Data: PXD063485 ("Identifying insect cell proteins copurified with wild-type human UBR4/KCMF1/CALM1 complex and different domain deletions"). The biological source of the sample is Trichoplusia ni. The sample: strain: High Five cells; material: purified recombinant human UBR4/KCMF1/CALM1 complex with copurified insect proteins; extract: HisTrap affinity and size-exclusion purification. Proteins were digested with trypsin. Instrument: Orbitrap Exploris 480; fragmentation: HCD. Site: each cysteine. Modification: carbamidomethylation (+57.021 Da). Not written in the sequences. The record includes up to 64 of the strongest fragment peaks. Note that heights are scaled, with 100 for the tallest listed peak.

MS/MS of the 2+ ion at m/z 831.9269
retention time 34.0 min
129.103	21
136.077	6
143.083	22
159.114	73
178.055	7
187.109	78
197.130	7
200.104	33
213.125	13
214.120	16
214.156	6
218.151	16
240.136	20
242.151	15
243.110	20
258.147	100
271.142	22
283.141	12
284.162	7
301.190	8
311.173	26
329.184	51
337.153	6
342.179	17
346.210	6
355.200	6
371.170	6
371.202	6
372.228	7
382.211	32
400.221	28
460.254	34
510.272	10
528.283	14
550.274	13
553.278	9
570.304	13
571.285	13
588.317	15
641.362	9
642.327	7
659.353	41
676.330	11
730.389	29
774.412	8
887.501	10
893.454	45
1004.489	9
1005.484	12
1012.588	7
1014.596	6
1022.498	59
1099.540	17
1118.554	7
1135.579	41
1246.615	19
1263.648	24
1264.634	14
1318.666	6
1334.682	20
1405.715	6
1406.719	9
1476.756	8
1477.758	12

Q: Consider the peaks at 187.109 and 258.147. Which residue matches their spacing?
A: Here the gap is 71.038, a match for alanine (A) with its residue mass of 71.037.

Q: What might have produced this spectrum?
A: SVAAAQIEYAAQNQKA
Match probability: 99%
Alternative assignments: none

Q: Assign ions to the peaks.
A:
  258.147 b3
  187.109 b2
  159.114 a2
  1022.498 y9
  329.184 b4
  893.454 y8
  1135.579 y10
  659.353 y6
  460.254 y4
  200.104 AQ internal
  382.211 b5-H2O
  730.389 y7
  400.221 b5
  311.173 b4-H2O
  1263.648 y11
  271.142 AAQ internal
  143.083 AA internal
  1334.682 y12
  243.110 QN internal
  240.136 b3-H2O
  1246.615 y11-NH3
  342.179 AAAQ internal
  214.120 AAA internal
  218.151 y2
  242.151 QI internal
  588.317 y5
  528.283 b6
  571.285 y5-NH3
  1477.758 y14 isotope
  510.272 b6-H2O
  1004.489 y9-H2O
  641.362 b7
  1406.719 y13 isotope
  1476.756 y14
  301.190 a4
  1118.554 y10-NH3
  642.327 y6-NH3
  372.228 a5
  346.210 y3
  371.170 QNQ internal
  1405.715 y13
  214.156 QI-CO internal
  136.077 imm(Y)

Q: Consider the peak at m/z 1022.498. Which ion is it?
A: You are looking at y9 at m/z 1022.498, which corresponds to the last 9 residues (EYAAQNQKA), charge 1+.